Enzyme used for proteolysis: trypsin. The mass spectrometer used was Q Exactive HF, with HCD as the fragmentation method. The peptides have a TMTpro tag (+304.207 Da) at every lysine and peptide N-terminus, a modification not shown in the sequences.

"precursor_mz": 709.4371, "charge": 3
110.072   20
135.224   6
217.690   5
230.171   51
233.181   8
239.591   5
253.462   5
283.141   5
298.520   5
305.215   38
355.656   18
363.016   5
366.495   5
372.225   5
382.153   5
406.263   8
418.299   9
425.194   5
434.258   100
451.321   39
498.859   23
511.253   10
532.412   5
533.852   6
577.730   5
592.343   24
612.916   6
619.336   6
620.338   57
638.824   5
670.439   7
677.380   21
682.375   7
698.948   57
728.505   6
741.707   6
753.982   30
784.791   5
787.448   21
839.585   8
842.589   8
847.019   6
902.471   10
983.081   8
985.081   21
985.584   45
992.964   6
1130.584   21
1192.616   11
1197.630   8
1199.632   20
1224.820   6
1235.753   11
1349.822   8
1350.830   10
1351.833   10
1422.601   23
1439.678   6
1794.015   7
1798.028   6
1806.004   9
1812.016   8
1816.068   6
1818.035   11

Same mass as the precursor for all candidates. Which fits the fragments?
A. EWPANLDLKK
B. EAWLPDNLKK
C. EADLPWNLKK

Result: A, EWPANLDLKK.

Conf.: probable, 90%
Peak identities: {"y1 +K": 451.321, "y3 2+ +LK": 498.859, "y5 +LD": 1224.820, "y5 2+": 612.916, "y8 2+ +PAN": 753.982, "y9 2+ +W": 847.019, "b1 +E": 434.258, "b2 +W": 620.338, "b5 +PAN": 902.471, "b7 +LD": 1130.584, "a1": 406.263, "a2": 592.343, "int. PAN": 283.141, "int. PANLD": 511.253, "cleaved tag": 305.215}